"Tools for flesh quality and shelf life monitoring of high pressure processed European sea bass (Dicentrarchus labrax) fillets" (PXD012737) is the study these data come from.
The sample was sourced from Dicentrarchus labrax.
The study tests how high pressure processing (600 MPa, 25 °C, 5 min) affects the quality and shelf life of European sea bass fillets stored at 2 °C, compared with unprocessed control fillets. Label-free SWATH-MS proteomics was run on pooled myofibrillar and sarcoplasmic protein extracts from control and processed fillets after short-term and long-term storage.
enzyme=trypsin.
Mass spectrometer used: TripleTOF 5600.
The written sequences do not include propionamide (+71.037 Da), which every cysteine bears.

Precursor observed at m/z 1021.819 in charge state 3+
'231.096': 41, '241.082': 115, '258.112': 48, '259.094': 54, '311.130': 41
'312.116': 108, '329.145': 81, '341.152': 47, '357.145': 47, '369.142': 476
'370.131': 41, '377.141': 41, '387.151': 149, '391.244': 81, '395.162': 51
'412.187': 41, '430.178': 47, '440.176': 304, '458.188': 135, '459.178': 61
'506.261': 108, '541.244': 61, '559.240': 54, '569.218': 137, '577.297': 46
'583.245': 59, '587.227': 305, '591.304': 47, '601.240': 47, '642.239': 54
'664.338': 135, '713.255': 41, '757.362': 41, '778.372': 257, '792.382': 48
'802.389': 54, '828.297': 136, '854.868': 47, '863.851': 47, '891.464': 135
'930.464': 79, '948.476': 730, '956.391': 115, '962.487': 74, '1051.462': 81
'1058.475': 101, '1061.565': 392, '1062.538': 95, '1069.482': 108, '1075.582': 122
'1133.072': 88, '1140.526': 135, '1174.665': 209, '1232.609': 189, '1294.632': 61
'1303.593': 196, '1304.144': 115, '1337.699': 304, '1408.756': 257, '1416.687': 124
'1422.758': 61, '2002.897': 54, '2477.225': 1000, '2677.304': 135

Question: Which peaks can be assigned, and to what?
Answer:
m/z 391.244: y3
m/z 506.261: y4
m/z 577.297: y5
m/z 664.338: y6
m/z 778.372: y7
m/z 891.464: y8
m/z 948.476: y9
m/z 1061.565: y10
m/z 1174.665: y11
m/z 1337.699: y12
m/z 1408.756: y13
m/z 1133.072: y21^2+
m/z 2477.225: y23
m/z 2677.304: y25
m/z 259.094: b2
m/z 387.151: b3
m/z 458.188: b4
m/z 587.227: b5
m/z 2002.897: b18
m/z 1058.475: b19^2+
m/z 930.464: y9-H2O
m/z 1294.632: y24-H2O^2+
m/z 241.082: b2-H2O
m/z 369.142: b3-H2O
m/z 370.131: b3-NH3
m/z 440.176: b4-H2O
m/z 569.218: b5-H2O
m/z 854.868: b16-H2O^2+
m/z 231.096: a2
m/z 329.145: int(EQA)
m/z 642.239: int(PDGNEE)

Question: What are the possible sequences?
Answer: EEQAEPDGNEEADKIAYLLGLNSADMLK
Reliability: almost certain

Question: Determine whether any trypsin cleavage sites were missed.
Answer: Missed after K14; count 1.

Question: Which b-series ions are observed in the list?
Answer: b2, b3, b4, b5, b18 and b19.

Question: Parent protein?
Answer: Myosin-7B (LOC127361202, A0A8P4GME8), residues 373 to 400; number of other genes with the same peptide: 1.

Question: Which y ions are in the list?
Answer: y3, y4, y5, y6, y7, y8, y9, y10, y11, y12, y13, y21, y23 and y25.